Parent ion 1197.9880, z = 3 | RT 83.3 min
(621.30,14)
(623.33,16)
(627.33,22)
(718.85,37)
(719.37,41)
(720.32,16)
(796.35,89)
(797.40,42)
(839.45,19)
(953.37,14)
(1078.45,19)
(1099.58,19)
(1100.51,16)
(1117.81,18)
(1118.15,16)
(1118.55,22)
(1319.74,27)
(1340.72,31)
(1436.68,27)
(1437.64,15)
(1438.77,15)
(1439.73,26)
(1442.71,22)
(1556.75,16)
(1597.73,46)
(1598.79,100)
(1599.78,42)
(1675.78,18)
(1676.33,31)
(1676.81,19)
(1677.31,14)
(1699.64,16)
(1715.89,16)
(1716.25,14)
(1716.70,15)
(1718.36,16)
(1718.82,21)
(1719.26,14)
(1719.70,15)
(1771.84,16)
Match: (tmtpro)-TQGGSQTNYVLQTEELVAN(deam)K(tmtpro)QQNK(tmtpro)
P(correct): 0.35
Lower-ranked matches: (tmtpro)-TQGGSQTNYVLQTEELVANK(tmtpro)QQN(deam)K(tmtpro) (0.10); (tmtpro)-TQGGSQTNYVLQTEELVANK(tmtpro)Q(deam)QNK(tmtpro) (0.05)
The doubt is over which residue is modified.
Peaks accounted for (top candidate):
* 627.33 = y5 2+
* 1439.73 = y7
* 953.37 = y19 3+
* 1078.45 = b8
* 621.30 = b9 2+
* 1340.72 = b10
* 1117.81 = y14-H2O 2+
* 1436.68 = b11-NH3
* 1437.64 = b11-NH3 isotope

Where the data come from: Species of origin: Macaca mulatta. Experimental condition: run type: fraction series; material: seminal fluid; mixed conditions: pre-THC, moderate THC, heavy THC and post-discontinuation samples plus pooled reference. Proteins were digested with trypsin. The mass spectrometer used for acquisition was Orbitrap Fusion. Low-resolution MS/MS; allow 0.5 m/z on fragment masses.